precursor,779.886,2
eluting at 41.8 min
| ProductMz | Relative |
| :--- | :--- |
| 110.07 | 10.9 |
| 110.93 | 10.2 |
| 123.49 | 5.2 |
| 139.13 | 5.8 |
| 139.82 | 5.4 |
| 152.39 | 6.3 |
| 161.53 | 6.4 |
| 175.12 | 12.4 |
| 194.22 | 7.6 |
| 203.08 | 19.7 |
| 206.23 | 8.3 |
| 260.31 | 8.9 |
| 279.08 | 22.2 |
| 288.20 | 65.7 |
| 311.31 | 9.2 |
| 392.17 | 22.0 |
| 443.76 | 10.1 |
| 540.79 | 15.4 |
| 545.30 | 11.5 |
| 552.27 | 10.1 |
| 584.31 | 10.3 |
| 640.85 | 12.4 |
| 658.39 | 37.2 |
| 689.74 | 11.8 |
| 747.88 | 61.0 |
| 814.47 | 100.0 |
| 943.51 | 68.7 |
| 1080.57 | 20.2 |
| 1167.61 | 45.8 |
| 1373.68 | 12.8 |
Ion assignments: 175.12 y1 +R, 288.20 y2 +I, 545.30 y4 +QE, 658.39 y5 +L, 814.47 y7 +GV, 943.51 y8 +E, 1080.57 y9 +H, 540.79 y9^2, 1167.61 y10 +S, 584.31 y10^2, 640.85 y11^2 +L, 279.08 b2 +M(ox)M, 392.17 b3 +L, 747.88 precursor-CH4SO^2, 110.07 imm H
Likeliest peptide: M(ox)MLSHEGVLQEIR 0.70 or MM(ox)LSHEGVLQEIR 0.25
The peaks do not settle the modification site.
Protein: Coiled-coil domain-containing protein 158 (CCDC158, Q5M9N0); Location: 178-190; Protein's organism: Homo sapiens

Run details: Sample from Homo sapiens. enzyme=trypsin. Acquired with HCD fragmentation.